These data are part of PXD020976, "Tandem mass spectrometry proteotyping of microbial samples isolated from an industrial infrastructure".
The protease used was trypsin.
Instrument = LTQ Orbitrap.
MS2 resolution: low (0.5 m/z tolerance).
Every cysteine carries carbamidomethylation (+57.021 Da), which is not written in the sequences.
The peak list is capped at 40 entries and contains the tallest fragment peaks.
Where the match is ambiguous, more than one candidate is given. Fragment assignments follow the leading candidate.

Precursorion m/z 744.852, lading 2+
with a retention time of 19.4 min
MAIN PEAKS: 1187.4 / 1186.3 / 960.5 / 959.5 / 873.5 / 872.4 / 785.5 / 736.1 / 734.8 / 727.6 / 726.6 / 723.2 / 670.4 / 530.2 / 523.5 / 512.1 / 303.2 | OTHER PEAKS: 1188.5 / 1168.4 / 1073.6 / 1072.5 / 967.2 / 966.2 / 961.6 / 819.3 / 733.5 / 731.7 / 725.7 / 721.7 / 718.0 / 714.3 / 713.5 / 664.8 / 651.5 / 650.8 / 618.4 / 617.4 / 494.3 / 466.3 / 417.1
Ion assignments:
303.2: y3
417.1: b4
466.3: y4
512.1: b5-H2O
530.2: b5
617.4: b6
618.4: b6 iso1
650.8: y12++
670.4: y6
736.1: prec-H2O++
785.5: y7
819.3: b8
872.4: y8
873.5: y8 iso1
959.5: y9
960.5: y9 iso1
966.2: b9
967.2: b9 iso1
1072.5: y10
1073.6: y10 iso1
1168.4: b11-H2O
1186.3: b11
1187.4: y11
1188.5: y11 iso1
Peptide call: STLDISSDFGYGAR
ID confidence: 0.99
Mods: none
Bond coverage: 10 of 13
From protein: peptidylprolyl isomerase (LEL_06127, A0A168GG18)
Residues: 78-91